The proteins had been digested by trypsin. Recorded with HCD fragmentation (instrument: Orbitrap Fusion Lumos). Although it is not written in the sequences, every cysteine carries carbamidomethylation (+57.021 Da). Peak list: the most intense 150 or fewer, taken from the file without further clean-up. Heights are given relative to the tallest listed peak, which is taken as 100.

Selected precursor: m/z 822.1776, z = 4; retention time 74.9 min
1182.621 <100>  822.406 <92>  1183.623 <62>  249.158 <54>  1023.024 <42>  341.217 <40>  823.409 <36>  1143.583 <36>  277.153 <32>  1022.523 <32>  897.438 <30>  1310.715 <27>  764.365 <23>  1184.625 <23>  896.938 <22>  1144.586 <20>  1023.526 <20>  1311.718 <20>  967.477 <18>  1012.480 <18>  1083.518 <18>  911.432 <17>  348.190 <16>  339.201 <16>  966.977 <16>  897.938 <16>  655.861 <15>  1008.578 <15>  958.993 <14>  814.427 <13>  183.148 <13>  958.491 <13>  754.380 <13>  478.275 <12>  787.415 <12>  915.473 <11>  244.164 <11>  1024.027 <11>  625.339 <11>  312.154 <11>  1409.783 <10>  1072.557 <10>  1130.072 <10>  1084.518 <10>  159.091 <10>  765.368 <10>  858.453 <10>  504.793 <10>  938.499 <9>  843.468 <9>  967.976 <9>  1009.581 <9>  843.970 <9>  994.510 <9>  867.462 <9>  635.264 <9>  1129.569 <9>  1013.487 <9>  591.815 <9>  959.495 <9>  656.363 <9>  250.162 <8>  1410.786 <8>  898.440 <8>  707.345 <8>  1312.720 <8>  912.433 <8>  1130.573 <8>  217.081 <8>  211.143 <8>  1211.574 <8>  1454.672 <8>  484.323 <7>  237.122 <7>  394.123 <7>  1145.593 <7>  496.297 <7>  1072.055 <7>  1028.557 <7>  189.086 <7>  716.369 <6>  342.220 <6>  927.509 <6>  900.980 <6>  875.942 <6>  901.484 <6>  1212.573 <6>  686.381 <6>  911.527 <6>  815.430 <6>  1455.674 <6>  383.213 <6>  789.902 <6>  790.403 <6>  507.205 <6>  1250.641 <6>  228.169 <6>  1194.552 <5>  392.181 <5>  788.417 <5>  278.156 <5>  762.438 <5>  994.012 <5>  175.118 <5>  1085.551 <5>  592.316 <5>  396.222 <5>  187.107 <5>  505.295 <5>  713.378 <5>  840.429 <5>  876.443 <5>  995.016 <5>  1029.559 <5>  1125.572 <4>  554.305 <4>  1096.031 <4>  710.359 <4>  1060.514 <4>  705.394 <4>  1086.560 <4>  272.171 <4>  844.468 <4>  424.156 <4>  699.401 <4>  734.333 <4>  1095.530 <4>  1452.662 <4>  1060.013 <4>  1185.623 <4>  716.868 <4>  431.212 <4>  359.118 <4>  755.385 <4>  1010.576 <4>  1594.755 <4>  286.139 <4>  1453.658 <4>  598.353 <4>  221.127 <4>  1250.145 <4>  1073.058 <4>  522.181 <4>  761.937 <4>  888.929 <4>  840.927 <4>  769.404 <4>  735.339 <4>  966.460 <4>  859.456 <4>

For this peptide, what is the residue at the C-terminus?
R = arginine.

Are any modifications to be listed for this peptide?
None.

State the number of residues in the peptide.
Length: 30 residues.

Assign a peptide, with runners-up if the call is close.
DTLTDKIAGLDVGADDYLVKPFALEELHAR
Probability correct: 99%
Runners-up: -

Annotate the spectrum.
1182.62 -> y(10); 1183.62 -> y(10) iso1; 249.16 -> int YL-CO; 1023.02 -> y(18)++ iso1; 1143.58 -> b(11); 277.15 -> int YL; 1022.52 -> y(18)++; 1310.72 -> y(11); 1184.63 -> y(10) iso2; 1144.59 -> b(11) iso1; 1023.53 -> y(18)++ iso2; 1311.72 -> y(11) iso1; 655.86 -> y(11)++; 958.99 -> y(16)++ iso1; 958.49 -> y(16)++; 754.38 -> y(6); 787.42 -> b(7); 915.47 -> b(9); 1024.03 -> y(18)++ iso3; 625.34 -> y(5); 312.15 -> b(3)-H2O; 1409.78 -> y(12); 1072.56 -> y(19)++ iso1; 1130.07 -> y(20)++ iso1; 858.45 -> b(8); 938.50 -> y(8); 843.47 -> y(14)++; 843.97 -> y(14)++ iso1; 994.51 -> y(17)++ iso1; 867.46 -> y(7); 1129.57 -> y(20)++; 591.82 -> y(10)++; 959.50 -> y(16)++ iso2; 656.36 -> y(11)++ iso1; 250.16 -> int YL-CO iso1; 1410.79 -> y(12) iso1; 1312.72 -> y(11) iso2; 1130.57 -> y(20)++ iso2; 217.08 -> b(2); 394.12 -> int DDY; 1145.59 -> b(11) iso2; 496.30 -> y(4); 1072.06 -> y(19)++; 1028.56 -> b(10); 189.09 -> a(2); 900.98 -> y(15)++; 901.48 -> y(15)++ iso1; 383.21 -> y(3); 507.21 -> int DDYL; 1250.64 -> y(23)++ iso1; 228.17 -> int VK; 392.18 -> int DYL; 788.42 -> b(7) iso1; 278.16 -> int YL iso1; 762.44 -> y(13)++ iso1; 994.01 -> y(17)++; 175.12 -> y(1); 592.32 -> y(10)++ iso1; 995.02 -> y(17)++ iso2; 1029.56 -> b(10) iso1; 1125.57 -> b(11)-H2O; 705.39 -> y(12)++; 844.47 -> y(14)++ iso2; 1185.62 -> y(10) iso3; 431.21 -> b(4); 359.12 -> int GADD; 755.39 -> y(6) iso1; 286.14 -> int GLD; 1250.15 -> y(23)++; 1073.06 -> y(19)++ iso2; 761.94 -> y(13)++; 769.40 -> b(7)-H2O; 859.46 -> b(8) iso1

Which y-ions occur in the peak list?
y1, y3, y4, y5, y6, y7, y8, y10, y11, y12, y13, y14, y15, y16, y17, y18, y19, y20 and y23.

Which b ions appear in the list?
b2, b4, b7, b8, b9, b10 and b11.